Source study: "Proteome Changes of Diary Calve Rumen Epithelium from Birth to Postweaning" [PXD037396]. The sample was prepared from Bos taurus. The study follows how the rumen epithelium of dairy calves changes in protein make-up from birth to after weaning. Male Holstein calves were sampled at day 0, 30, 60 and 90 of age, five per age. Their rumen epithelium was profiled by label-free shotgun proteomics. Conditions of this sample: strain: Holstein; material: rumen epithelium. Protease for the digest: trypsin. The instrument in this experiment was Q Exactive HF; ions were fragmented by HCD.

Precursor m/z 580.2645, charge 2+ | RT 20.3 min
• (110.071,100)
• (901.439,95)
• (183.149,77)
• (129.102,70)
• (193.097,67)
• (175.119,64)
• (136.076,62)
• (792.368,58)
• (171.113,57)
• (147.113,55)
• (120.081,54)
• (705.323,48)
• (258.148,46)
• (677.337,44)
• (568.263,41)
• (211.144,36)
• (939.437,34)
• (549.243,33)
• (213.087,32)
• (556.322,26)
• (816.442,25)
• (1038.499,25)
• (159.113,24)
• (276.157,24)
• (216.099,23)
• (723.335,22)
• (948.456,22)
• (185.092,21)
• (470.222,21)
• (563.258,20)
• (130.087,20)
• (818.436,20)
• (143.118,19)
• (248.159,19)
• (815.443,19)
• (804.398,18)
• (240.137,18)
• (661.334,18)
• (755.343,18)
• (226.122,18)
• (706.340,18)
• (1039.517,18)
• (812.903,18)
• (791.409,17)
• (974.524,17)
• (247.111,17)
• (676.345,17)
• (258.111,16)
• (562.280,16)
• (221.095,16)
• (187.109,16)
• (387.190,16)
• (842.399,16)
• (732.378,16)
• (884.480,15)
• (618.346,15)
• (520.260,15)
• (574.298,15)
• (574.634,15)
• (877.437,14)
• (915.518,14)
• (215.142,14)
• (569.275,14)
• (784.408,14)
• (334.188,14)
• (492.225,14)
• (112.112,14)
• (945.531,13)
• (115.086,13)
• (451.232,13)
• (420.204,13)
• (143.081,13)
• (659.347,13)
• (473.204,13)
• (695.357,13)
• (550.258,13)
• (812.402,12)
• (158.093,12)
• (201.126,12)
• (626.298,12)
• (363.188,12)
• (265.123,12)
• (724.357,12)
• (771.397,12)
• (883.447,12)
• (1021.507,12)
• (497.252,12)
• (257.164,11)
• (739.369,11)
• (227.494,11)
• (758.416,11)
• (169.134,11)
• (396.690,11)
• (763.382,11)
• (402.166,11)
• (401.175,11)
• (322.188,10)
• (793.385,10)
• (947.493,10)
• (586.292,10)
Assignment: GYFDKEMNR (0.99)
Modifications: none; Monoisotopic mass: 1158.5128 Da; Bond coverage: 6 of 8; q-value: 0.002; Protein: Plectin (PLEC, A0A3Q1MRS3); Residues: 3657-3665; Organism: Bos taurus; Precursor neutral mass: 1158.514 Da
Peak labels:
175.119 → y1
420.204 → y3
549.243 → y4
677.337 → y5
792.368 → y6
396.690 → y6^2
939.437 → y7
470.222 → y7^2
221.095 → b2
158.093 → y1-NH3
193.097 → a2
120.081 → immonium F
136.076 → immonium Y